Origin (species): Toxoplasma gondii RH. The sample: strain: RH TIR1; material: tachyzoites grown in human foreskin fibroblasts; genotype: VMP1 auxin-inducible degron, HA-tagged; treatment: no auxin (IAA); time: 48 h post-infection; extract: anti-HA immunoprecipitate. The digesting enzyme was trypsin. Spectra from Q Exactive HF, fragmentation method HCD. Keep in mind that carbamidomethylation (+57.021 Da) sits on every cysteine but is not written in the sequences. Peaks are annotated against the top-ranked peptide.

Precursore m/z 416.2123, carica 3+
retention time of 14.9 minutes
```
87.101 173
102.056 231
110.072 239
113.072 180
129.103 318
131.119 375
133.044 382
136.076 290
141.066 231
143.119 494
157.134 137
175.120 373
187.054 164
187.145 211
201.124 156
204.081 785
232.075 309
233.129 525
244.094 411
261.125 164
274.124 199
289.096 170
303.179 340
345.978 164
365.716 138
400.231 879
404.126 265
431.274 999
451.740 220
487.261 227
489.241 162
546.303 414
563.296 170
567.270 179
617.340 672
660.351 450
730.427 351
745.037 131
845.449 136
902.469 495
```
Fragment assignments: 129.10 y1-H2O, 133.04 immonium C(cam), 244.09 int AGD, 274.12 b2, 289.10 int CAG, 365.72 y6++, 404.13 int CAGD, 431.27 y3, 451.74 y8++, 487.26 y9++, 546.30 y4, 567.27 y10++, 617.34 y5, 730.43 y6, 845.45 y7, 902.47 y8
Assignment: ICAGDLADQRK (prob. 0.99)
Modified residues: only the fixed ones
Formula: C50H87N17O18S
Intensity explained: 43%
Cleavages seen: 8 of 10
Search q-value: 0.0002
Protein's organism: Toxoplasma gondii
Observed mass: 1245.615 Da